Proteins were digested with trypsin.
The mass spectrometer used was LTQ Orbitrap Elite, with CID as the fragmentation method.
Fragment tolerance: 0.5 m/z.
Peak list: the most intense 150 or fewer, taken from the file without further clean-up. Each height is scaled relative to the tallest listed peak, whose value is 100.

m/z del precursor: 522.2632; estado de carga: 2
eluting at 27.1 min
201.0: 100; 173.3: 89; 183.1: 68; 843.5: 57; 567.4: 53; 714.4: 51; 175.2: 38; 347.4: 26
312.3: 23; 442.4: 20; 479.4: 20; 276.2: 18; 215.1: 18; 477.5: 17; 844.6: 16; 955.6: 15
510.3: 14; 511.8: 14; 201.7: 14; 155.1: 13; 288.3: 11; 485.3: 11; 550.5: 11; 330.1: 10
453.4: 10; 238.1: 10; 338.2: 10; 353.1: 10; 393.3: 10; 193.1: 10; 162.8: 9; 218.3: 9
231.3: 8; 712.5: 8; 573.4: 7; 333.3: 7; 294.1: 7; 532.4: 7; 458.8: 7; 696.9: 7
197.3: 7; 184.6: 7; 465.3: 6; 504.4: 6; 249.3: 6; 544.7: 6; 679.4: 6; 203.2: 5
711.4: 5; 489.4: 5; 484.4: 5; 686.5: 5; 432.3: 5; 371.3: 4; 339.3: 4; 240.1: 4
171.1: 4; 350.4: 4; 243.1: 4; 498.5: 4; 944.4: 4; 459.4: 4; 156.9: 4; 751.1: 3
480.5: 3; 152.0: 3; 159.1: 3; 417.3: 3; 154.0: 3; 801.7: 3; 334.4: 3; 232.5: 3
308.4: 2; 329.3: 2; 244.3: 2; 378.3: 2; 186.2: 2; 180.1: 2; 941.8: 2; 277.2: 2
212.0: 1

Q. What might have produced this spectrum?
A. VTEFGYATR
Chance of being right: 99%
Not ruled out: none in contention

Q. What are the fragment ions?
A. 175.2 (y1) | 276.2 (y2) | 347.4 (y3) | 510.3 (y4) | 567.4 (y5) | 714.4 (y6) | 843.5 (y7) | 944.4 (y8) | 201.0 (b2) | 330.1 (b3) | 477.5 (b4) | 329.3 (y3-H2O) | 183.1 (b2-H2O) | 312.3 (b3-H2O) | 459.4 (b4-H2O) | 679.4 (b6-H2O) | 173.3 (a2) | 844.6 (y7+i)

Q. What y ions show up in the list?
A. y1, y2, y3, y4, y5, y6, y7 and y8.

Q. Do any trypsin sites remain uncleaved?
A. Zero missed sites.